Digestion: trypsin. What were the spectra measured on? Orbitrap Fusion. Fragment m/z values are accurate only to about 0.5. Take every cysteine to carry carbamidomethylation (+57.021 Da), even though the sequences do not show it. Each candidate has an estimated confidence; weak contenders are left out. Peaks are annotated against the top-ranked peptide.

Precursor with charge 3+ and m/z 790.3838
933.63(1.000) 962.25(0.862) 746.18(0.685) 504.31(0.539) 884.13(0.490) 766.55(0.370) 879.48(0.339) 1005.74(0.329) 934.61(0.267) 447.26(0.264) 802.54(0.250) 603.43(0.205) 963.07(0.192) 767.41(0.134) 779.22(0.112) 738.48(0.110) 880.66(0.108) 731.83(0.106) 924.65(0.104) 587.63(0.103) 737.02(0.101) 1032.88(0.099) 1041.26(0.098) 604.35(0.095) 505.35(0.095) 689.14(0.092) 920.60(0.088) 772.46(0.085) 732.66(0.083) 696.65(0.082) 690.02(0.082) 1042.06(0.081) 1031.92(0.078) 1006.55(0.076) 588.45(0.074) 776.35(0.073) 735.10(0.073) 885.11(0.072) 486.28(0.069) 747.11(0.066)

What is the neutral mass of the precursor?
The m/z less the proton mass (1.00728), all multiplied by 3, is 2368.130 Da.

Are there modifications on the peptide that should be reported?
No, none.

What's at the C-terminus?
Arginine (R)

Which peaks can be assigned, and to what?
y4 (447.26); y5 (504.31); y5 isotope (505.35); y6 (603.43); y6 isotope (604.35); b13-H2O^2+ (737.02); b13^2+ (746.18); y7 (766.55); y7 isotope (767.41); b14^2+ (802.54); y8 (879.48); y8 isotope (880.66); b15^2+ (884.13); b16-H2O^2+ (924.65); b16^2+ (933.63); b17^2+ (962.25); b18^2+ (1005.74); b19^2+ (1041.26)

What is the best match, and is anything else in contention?
AEREEYVQEDAGIIYVGSANR
Confidence: very high, 99%

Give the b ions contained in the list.
b13, b14, b15, b16, b17, b18 and b19.

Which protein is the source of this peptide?
protein-glutamine gamma-glutamyltransferase (TGM3, F6YMM5), residues 151 to 171.

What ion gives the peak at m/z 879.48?
Identity of m/z 879.48: y8 - the last 8 residues (IYVGSANR), charge 1+.

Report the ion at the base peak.
That's b16^2+ at m/z 933.63, in other words the first 16 residues (AEREEYVQEDAGIIYV), charge 2+.